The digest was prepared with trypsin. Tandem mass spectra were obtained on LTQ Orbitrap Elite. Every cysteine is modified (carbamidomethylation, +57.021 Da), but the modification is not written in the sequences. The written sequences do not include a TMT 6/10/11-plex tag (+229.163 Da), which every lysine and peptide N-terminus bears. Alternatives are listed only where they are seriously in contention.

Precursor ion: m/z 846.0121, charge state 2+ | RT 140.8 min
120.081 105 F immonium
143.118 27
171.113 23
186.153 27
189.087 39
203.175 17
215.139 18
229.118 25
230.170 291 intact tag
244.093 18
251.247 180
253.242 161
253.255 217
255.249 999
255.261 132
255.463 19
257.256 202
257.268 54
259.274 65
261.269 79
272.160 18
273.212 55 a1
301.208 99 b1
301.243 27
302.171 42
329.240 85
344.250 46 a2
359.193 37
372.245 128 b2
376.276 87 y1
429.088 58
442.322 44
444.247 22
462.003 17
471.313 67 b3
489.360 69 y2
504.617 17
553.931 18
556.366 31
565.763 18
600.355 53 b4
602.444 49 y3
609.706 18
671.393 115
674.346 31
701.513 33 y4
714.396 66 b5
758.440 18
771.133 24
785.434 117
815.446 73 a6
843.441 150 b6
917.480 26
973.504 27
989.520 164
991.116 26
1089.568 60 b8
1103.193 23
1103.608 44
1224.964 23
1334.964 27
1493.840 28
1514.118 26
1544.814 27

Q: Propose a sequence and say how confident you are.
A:
- AAVENEFVLLK: 99%

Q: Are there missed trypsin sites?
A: There are none.

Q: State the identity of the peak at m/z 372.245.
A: m/z 372.245 is assigned as b2, that is, the first 2 residues (AA), charge 1+.

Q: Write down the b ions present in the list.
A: b1, b2, b3, b4, b5, b6 and b8.

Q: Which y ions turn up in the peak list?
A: y1, y2, y3 and y4.